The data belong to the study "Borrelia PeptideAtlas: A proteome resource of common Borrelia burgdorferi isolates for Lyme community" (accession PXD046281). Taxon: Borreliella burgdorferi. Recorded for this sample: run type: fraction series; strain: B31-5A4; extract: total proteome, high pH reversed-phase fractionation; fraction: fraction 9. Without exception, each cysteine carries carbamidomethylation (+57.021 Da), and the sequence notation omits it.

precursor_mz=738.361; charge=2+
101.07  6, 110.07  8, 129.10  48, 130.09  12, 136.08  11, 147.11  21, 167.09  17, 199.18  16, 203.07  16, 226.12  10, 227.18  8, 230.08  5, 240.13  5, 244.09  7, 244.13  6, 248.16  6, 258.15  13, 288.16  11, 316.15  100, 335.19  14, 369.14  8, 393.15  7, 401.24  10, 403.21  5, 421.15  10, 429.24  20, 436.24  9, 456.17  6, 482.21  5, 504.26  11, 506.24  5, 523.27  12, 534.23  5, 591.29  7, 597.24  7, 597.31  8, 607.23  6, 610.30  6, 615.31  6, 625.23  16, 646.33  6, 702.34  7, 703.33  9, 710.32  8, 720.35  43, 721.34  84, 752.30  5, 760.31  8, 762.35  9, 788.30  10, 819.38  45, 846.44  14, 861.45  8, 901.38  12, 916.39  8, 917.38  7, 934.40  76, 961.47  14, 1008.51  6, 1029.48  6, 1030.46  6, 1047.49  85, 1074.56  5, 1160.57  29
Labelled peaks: none
Proposed sequence: no reliable match
Observed mass: 1474.707 Da